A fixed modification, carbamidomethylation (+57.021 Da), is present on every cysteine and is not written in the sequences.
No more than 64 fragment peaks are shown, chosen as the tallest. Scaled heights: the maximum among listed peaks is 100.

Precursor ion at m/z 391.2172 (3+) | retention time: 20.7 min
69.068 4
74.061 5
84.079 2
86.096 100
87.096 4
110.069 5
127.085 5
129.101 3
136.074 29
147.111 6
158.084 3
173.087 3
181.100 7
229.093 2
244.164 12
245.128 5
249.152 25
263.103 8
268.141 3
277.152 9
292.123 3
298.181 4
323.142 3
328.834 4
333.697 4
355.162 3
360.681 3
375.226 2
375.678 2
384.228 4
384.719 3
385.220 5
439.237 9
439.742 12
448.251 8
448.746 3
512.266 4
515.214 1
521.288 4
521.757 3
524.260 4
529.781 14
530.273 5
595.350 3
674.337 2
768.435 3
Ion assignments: {"147.111": "y1 +K", "74.061": "y1^2", "244.164": "y2 +P", "595.350": "y5 +THL", "298.181": "y5^2", "333.697": "y6^2 +A", "384.228": "y7^2 +T", "448.251": "y8^2 +Q", "529.781": "y9^2 +Y", "277.152": "b2 +IY", "129.101": "y1-H2O", "439.237": "y8-H2O^2", "439.742": "y8-NH3^2", "385.220": "parent-H2O^3", "84.079": "imm K-NH3", "86.096": "imm L/I", "110.069": "imm H", "136.074": "imm Y"}
Match: IYQTATHLPK
Assignment confidence: secure, 99%
Other candidates: none found
Mass error: -8.5 ppm; Intensity explained: 66%; Cleavages seen: 7 of 9; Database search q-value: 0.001; Order not fixed by the main ion series: T6-L8

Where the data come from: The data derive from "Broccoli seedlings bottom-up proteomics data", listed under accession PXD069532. The biological source of the sample is Brassica oleracea var. italica. Recorded for this sample: material: seedlings. Proteolysis: trypsin. Spectra were acquired by HCD fragmentation; the instrument was 6550 iFunnel Q-TOF LC/MS.